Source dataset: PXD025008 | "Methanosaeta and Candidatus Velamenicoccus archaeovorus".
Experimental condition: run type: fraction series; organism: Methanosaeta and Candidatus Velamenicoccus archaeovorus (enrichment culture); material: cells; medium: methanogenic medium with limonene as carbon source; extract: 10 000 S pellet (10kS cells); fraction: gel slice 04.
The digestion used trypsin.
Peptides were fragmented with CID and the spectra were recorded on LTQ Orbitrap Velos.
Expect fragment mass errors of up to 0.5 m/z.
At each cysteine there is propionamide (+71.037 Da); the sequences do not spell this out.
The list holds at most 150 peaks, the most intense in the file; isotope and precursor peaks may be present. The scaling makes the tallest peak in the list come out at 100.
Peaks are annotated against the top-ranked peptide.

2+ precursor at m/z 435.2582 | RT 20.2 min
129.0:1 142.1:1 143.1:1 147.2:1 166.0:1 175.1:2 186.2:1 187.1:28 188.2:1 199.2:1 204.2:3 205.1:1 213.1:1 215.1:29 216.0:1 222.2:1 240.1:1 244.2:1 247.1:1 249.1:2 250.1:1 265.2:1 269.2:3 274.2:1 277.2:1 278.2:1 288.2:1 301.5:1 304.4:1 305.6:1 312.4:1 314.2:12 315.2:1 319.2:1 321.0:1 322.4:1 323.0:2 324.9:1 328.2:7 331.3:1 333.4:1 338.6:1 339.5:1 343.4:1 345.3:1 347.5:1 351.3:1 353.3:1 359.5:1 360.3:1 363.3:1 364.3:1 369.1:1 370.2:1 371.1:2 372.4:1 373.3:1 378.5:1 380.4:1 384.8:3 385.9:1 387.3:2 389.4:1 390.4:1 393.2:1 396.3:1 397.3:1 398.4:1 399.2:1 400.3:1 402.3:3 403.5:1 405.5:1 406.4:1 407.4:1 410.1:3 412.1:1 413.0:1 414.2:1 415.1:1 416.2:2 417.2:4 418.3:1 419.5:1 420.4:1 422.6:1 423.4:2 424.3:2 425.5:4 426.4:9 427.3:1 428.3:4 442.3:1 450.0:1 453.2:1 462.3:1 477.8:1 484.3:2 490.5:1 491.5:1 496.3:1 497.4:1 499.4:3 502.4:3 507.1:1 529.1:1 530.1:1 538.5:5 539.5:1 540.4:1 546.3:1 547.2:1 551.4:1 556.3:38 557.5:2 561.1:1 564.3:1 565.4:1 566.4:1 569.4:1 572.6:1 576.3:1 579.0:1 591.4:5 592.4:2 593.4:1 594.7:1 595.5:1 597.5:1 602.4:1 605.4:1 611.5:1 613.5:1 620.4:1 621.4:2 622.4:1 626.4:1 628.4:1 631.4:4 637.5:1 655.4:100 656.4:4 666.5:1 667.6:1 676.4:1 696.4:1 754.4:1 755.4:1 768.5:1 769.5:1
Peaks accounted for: 187.1 = a2, 215.1 = b2, 314.2 = b3 or y3-NH3, 328.2 = y7^2, 384.8 = y8^2, 426.4 = precursor-H2O^2, 428.3 = y4, 499.4 = y5, 556.3 = y6, 557.5 = y6 13C, 655.4 = y7, 656.4 = y7 13C
Plausible peptides:
1) TLVGAPSPK, firm
Calculated mass: 868.5018 Da | Share of listed intensity explained: 64% | Observed mass: 868.502 Da